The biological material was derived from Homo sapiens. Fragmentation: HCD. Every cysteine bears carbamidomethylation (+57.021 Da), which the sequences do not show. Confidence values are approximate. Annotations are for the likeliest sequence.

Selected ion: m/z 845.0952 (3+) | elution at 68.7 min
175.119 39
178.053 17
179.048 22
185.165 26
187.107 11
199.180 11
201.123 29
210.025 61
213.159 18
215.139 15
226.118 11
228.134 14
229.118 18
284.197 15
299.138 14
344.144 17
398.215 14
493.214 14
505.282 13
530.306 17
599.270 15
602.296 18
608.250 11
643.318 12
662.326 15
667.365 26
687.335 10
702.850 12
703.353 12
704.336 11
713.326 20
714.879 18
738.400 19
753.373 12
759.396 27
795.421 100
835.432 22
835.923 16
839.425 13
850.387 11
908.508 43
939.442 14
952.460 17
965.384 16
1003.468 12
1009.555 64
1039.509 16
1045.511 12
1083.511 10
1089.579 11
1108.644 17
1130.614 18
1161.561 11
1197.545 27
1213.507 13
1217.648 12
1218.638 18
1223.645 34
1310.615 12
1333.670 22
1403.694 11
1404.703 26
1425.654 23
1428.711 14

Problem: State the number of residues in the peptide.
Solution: Length: 23 residues.

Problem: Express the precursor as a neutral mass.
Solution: The expression (m/z − 1.00728) × 3 evaluates to 2532.264 Da.

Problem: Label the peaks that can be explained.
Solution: 175.119 y1+ +R | 530.306 y4+ +NIQ | 667.365 y5+ +H | 738.400 y6+ +A | 795.421 y7+ +G | 398.215 y7++ | 908.508 y8+ +L | 1009.555 y9+ +T | 505.282 y9++ | 1108.644 y10+ +V | 1223.645 y11+ +N[+0.9840] | 1039.509 y18++ | 213.159 b2+ +VL | 753.373 b7+ | 939.442 b8+ +W | 1083.511 b10+ +GS | 1197.545 b11+ +N | 599.270 b11++ | 1310.615 b12+ +I | 1425.654 b13+ +N[+0.9840] | 713.326 b13++ | 704.336 b13-H2O++ | 185.165 a2+ | 839.425 precursor-NH3+++ | 201.123 int(VT) | 215.139 int(LT) | 228.134 int(NI) | 229.118 int(IN[+0.9840])

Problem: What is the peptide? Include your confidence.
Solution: {"VLTAAHCWGSNIN[+0.9840]VTLGAHNIQR": "firm"}

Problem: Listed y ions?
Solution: y1, y4, y5, y6, y7, y8, y9, y10, y11 and y18.

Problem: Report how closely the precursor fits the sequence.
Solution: The theoretical m/z is 845.0958, which gives an error of -0.7 ppm.

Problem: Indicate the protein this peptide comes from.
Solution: Cathepsin G (CTSG, P08311), residues 59 to 81.